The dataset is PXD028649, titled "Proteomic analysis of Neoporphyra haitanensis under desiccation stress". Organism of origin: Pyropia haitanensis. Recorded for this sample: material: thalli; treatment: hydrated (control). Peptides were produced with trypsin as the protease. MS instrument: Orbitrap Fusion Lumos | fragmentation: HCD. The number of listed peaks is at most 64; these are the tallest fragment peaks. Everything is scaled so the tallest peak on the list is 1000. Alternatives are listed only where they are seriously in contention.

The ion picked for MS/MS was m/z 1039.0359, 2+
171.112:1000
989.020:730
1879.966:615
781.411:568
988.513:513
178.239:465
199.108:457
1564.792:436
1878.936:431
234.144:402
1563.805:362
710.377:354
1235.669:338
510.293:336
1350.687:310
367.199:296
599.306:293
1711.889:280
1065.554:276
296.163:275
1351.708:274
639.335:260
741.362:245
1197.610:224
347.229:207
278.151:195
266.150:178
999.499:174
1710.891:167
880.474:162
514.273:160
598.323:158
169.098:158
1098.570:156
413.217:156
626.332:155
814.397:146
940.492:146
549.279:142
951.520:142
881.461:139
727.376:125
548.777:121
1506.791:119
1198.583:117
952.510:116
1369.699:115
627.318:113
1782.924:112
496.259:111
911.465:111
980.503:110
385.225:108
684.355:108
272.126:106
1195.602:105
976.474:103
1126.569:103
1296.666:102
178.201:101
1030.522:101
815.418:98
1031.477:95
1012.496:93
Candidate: TPPAFGGIDGVNAVAAEYLSK
ID confidence: 99%
Modifications: none
Elemental formula: C94H145N23O30
Calculated mass: 2076.0528 Da
Error: +2.2 ppm
Intensity explained: 62%
Peak identities: 171.11 a2 | 989.02 y20 2+ M+1 | 781.41 y7 | 988.51 y20 2+ | 199.11 b2 | 1878.94 y19 | 234.14 y2 | 1563.81 y16 | 710.38 y6 | 510.29 y4 | 1350.69 b15-NH3 | 367.20 b4 | 1711.89 y17 M+1 | 1065.55 y10 | 296.16 b3 | 639.34 y5 | 1197.61 b13 | 347.23 y3 | 278.15 b3-H2O | 266.15 internal PPA | 1710.89 y17 | 880.47 y8 | 514.27 b5 | 169.10 internal PA | 413.22 internal PPAF | 951.52 y9 | 1506.79 y15 | 496.26 b5-H2O | 272.13 internal DGV | 1126.57 b12 | 1296.67 b14 | 1030.52 parent-NH3 2+ | 1012.50 b11